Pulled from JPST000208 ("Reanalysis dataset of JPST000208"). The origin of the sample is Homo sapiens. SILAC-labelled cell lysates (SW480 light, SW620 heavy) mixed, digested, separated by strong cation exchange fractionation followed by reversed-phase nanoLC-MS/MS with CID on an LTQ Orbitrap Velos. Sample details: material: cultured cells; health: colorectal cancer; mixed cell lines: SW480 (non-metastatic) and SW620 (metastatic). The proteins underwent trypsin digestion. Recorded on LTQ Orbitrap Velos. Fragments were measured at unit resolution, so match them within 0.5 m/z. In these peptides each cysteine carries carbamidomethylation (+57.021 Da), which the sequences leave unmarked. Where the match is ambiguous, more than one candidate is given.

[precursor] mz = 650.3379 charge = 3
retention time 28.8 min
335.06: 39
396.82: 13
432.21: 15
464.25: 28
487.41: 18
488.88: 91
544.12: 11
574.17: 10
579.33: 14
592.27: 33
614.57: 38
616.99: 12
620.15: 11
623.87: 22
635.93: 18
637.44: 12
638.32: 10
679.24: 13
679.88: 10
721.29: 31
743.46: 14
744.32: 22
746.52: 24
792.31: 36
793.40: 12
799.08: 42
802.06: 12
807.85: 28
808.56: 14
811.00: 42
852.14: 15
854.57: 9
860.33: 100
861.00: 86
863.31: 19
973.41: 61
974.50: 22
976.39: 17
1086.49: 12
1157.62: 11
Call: TKVERFPDLAAEKECR
Conf.: 99%
Monoisotopic mass: 1947.9836 Da
Explained intensity: 80%
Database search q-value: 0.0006
Protein's organism: Homo sapiens
Interpreted peaks:
335.06: 39 = y2
396.82: 13 = y6++ or y10+++
432.21: 15 = y7++
464.25: 28 = y3
487.41: 18 = b8++
488.88: 91 = y8++
544.12: 11 = b9++
574.17: 10 = y14+++ or y4-H2O
579.33: 14 = b10++
592.27: 33 = y4
614.57: 38 = b11++
616.99: 12 = y15+++
620.15: 11 = n/a
623.87: 22 = n/a
635.93: 18 = n/a
637.44: 12 = n/a
638.32: 10 = n/a
679.24: 13 = b12++
679.88: 10 = n/a
721.29: 31 = y5
743.46: 14 = b13++ or b6-H2O
744.32: 22 = b6-NH3
746.52: 24 = y12++
792.31: 36 = y6
793.40: 12 = y6 iso1
799.08: 42 = b14-H2O++
802.06: 12 = y13-H2O++
807.85: 28 = b14++
808.56: 14 = n/a
811.00: 42 = y13++
852.14: 15 = n/a
854.57: 9 = n/a
860.33: 100 = y14++
861.00: 86 = n/a
863.31: 19 = y7
973.41: 61 = b8
974.50: 22 = b8 iso1
976.39: 17 = y8
1086.49: 12 = b9
1157.62: 11 = b10